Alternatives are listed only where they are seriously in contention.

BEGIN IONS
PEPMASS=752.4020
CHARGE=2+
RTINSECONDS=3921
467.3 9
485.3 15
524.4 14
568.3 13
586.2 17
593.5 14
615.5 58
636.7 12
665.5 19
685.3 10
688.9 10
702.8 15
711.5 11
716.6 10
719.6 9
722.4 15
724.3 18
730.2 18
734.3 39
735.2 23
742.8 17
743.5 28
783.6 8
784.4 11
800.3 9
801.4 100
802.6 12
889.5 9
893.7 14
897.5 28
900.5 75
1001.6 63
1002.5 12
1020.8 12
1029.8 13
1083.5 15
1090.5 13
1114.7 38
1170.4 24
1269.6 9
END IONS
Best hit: SSGSALTVWGTGKPR (0.99)
Modified residues: none
Elemental formula: C65H106N20O21
Organism: Canis lupus
Precursor neutral mass: 1502.789 Da
Residues whose order the peaks leave open: S1-S4, G10-R15
Labelled peaks: 615.5 is y6, 801.4 is y7, 900.5 is y8, 1001.6 is y9, 1114.7 is y10, 593.5 is y11 2+, 889.5 is b9, 485.3 is b6-H2O, 665.5 is y13 2+ or b14 2+, 743.5 is p-H2O 2+, 802.6 is y7 isotope, 1002.5 is y9 isotope

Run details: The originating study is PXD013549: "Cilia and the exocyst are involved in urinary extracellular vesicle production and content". The sample was prepared from Canis lupus familiaris. The sample: strain: MDCK; material: extracellular vesicles from conditioned medium; medium: MEM with 5% exosome-depleted FBS; extract: ultracentrifugation pellet, tryptic digest. The sample was digested using trypsin. Run on LTQ Orbitrap Elite. Fragment m/z values are accurate only to about 0.5.